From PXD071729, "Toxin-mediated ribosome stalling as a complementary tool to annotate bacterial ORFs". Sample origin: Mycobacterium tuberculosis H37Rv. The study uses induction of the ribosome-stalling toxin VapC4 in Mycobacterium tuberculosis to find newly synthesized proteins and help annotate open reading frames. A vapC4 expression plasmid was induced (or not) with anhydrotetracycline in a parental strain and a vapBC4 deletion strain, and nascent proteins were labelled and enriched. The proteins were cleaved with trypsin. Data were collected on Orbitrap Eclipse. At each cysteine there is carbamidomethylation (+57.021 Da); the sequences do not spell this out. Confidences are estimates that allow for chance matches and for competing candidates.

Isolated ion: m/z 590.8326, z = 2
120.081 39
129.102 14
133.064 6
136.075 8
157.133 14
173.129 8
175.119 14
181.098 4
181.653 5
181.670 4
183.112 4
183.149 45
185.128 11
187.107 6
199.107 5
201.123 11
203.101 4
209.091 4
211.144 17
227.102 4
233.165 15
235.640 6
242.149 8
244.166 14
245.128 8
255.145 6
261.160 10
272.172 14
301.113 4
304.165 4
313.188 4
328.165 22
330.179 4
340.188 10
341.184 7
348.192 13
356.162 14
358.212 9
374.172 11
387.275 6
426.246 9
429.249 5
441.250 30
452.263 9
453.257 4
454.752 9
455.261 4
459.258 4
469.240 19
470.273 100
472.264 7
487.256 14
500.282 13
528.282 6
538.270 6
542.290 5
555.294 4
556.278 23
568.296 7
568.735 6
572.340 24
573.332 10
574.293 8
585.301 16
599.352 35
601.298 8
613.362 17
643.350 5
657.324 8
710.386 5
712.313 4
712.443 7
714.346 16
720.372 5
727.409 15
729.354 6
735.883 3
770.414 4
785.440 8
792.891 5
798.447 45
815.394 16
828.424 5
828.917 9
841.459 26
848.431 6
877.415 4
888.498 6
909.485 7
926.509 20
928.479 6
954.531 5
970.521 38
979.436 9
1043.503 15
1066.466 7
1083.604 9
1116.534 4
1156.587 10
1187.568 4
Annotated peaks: 244.166 = y2; 358.212 = y3; 429.249 = y4; 500.282 = y5; 613.362 = y6; 712.443 = y7; 970.521 = y9; 1083.604 = y10; 211.144 = b2; 340.188 = b3; 568.296 = b5; 129.102 = y1-H2O; 341.184 = y3-NH3; 183.149 = a2
Proposed sequence: PIEEVIAANPK
Confidence: near certain
Modified residues: none | Molecular formula: C53H89N13O17 | Calculated mass: 1179.6499 Da | Mass error: +0.6 ppm | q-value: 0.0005 | Protein match: Pre-mycofactocin synthase (mftD, P9WND7) | Position in protein: 114-124 | Taxon: Mycobacterium tuberculosis